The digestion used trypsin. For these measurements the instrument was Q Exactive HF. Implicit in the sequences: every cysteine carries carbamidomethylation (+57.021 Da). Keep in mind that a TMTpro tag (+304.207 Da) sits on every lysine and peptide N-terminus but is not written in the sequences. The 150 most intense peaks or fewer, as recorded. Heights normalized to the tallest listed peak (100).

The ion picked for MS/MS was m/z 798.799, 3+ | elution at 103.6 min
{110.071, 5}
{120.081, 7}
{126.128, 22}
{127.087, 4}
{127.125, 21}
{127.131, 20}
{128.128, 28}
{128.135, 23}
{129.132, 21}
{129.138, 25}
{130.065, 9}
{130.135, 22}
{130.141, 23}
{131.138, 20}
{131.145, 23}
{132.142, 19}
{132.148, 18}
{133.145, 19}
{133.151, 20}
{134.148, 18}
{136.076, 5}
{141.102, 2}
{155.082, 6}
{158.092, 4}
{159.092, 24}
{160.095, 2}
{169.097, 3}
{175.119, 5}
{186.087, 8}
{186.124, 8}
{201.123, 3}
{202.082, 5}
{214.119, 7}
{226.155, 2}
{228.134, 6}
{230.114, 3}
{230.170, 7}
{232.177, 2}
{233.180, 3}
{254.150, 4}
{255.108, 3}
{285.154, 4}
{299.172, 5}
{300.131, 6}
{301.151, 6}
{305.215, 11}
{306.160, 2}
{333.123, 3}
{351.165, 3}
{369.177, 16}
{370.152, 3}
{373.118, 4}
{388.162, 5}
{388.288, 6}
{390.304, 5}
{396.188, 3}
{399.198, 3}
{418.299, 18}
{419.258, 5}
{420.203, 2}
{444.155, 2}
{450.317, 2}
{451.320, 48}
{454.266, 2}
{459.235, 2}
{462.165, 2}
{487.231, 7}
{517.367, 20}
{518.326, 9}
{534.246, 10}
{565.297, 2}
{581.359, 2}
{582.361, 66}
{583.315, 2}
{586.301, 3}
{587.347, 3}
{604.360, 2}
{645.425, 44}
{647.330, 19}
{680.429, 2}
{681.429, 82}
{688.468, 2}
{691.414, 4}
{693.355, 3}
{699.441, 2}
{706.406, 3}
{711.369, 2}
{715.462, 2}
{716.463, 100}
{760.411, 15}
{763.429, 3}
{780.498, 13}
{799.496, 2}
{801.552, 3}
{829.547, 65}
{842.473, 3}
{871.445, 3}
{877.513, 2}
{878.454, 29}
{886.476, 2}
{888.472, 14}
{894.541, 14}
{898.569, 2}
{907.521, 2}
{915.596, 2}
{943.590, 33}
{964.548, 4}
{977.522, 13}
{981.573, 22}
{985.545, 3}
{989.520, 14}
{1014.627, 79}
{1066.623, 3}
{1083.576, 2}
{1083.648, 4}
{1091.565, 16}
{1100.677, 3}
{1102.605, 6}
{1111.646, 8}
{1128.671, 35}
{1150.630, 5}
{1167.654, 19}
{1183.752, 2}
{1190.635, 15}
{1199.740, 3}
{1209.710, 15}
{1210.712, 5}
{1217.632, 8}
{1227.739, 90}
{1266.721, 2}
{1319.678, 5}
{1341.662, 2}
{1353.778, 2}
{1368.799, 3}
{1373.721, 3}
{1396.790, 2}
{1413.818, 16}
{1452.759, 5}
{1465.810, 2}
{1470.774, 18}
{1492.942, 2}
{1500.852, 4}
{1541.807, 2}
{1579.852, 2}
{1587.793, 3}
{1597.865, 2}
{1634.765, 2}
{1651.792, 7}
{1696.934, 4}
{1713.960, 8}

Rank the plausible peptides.
IVQALNANVWSNVVMK [secure]

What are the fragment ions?
126.13 [reporter], 127.13 [reporter], 127.13 [reporter], 128.13 [reporter], 128.14 [reporter], 129.13 [reporter], 129.14 [reporter], 130.14 [reporter], 130.14 [reporter], 131.14 [reporter], 131.15 [reporter], 132.14 [reporter], 132.15 [reporter], 133.15 [reporter], 133.15 [reporter], 134.15 [reporter], 158.09 [internal NA-CO], 159.09 [W immonium], 160.10 [W immonium isotope], 186.09 [internal NA], 186.12 [internal NV-CO], 202.08 [internal SN], 214.12 [internal NV], 228.13 [internal VQ], 285.15 [internal ANV], 299.17 [internal VQA], 300.13 [internal NAN], 301.15 [internal SNV], 305.22 [cleaved tag], 370.15 [internal WSN-H2O], 388.16 [internal WSN], 390.30 [a1], 399.20 [internal NANV], 418.30 [b1], 451.32 [y1], 487.23 [internal NVWS], 517.37 [b2], 582.36 [y2], 645.43 [b3], 681.43 [y3], 688.47 [a4], 699.44 [b4-NH3], 716.46 [b4], 780.50 [y4], 801.55 [a5], 829.55 [b5], 877.51 [y5-NH3], 894.54 [y5], 915.60 [a6], 943.59 [b6], 964.55 [y6-NH3], 981.57 [y6], 1014.63 [b7], 1100.68 [a8], 1111.65 [b8-NH3], 1128.67 [b8], 1150.63 [y7-NH3], 1167.65 [y7], 1199.74 [a9], 1227.74 [b9], 1266.72 [y8], 1396.79 [b10-NH3], 1413.82 [b10], 1500.85 [b11], 1597.87 [b12-NH3], 1696.93 [b13-NH3], 1713.96 [b13]